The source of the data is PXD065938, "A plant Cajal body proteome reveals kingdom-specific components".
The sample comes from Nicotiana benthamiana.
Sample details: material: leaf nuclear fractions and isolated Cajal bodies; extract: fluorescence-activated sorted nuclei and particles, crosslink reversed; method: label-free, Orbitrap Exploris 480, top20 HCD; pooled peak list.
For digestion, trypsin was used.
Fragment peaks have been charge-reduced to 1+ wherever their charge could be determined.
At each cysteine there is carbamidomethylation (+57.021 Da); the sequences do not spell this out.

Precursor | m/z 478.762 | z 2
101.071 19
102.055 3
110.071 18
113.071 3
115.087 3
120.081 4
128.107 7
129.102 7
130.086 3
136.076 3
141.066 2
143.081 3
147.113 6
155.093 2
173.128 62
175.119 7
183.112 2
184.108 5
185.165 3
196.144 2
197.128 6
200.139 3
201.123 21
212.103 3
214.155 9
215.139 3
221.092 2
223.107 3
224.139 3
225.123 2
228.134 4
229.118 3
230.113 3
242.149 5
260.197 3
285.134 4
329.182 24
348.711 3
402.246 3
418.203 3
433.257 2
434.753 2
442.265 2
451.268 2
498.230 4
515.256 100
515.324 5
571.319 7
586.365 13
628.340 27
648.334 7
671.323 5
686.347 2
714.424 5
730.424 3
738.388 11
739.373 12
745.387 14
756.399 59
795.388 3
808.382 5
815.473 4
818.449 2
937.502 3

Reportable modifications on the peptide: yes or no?
No.

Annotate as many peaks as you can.
515.256 is y(5) | 173.128 is a(2) | 756.399 is y(7) | 628.340 is y(6) | 329.182 is b(3) | 201.123 is b(2) | 101.071 is Q immonium | 739.373 is y(7)-NH3 | 738.388 is y(7)-H2O | 214.155 is int. QL-CO | 175.119 is y(1) | 242.149 is int. QL | 498.230 is y(5)-NH3 | 228.134 is int. VQ | 212.103 is int. PGG | 200.139 is int. VQ-CO | 102.055 is E immonium | 418.203 is y(4) | 183.112 is b(2)-H2O | 442.265 is b(4)

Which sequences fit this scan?
TVQLPGGER (confidence 99%)

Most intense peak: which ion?
Ion: y(5). m/z: 515.256. Corresponds to the last 5 residues (PGGER), charge 1+.

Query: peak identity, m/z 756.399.
m/z 756.399 is identified as y(7), representing the last 7 residues (QLPGGER), charge 1+.